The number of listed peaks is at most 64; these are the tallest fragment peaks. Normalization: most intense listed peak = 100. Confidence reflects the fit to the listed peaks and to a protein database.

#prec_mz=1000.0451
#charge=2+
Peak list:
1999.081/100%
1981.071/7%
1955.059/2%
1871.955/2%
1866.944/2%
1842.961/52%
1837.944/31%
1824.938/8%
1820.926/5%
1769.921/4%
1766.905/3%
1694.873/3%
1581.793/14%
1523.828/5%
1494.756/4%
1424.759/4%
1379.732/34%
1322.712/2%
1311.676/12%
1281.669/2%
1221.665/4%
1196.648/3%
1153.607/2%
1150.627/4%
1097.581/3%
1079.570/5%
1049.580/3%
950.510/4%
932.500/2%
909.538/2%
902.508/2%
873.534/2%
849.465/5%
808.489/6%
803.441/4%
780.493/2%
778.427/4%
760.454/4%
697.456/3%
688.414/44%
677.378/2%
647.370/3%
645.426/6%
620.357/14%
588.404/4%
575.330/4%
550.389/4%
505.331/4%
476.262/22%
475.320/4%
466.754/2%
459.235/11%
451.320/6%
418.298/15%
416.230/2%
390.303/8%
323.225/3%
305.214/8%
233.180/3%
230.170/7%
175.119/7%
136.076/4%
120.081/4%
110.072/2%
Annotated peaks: [(120.08, "F immonium"), (175.12, "y(1)"), (305.21, "intact tag"), (390.30, "a(1)"), (418.30, "b(1)"), (459.24, "y(4)-NH3"), (476.26, "y(4)"), (505.33, "b(2)"), (575.33, "y(5)"), (620.36, "b(3)"), (677.38, "b(4)"), (688.41, "y(6)"), (778.43, "b(5)"), (803.44, "y(7)"), (849.47, "b(6)"), (902.51, "y(8)"), (932.50, "b(7)-H2O"), (950.51, "b(7)"), (1049.58, "y(9)"), (1079.57, "b(8)-H2O"), (1097.58, "b(8)"), (1150.63, "y(10)"), (1196.65, "b(9)"), (1221.67, "y(11)"), (1311.68, "b(10)"), (1322.71, "y(12)"), (1379.73, "y(13)"), (1424.76, "b(11)"), (1494.76, "y(14)"), (1523.83, "b(12)"), (1581.79, "y(15)"), (1999.08, "precursor")]
Possible sequences:
1) [TMTpro]-LSDGTATFVDLVPGFR - very strong, 99%
Mods: a TMTpro tag on the N-terminus; Elemental formula: C85[13C]7H144N20[15N]2O27; Precursor mass error: +0.5 ppm; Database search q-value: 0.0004; Source protein: Centromere/kinetochore protein zw10 homolog (ZW10, A0A9F2QU82); Organism: Python bivittatus; Observed mass: 1998.076 Da; Order not shown by the fragments: P13-F15

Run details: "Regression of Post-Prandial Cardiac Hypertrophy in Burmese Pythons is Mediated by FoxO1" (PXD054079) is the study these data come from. The sample derives from Python bivittatus. Peptides were generated by digestion with trypsin. The peptides were measured on Q Exactive HF-X. Multiply charged fragments may be listed at their singly charged m/z, since the data were charge-deconvoluted.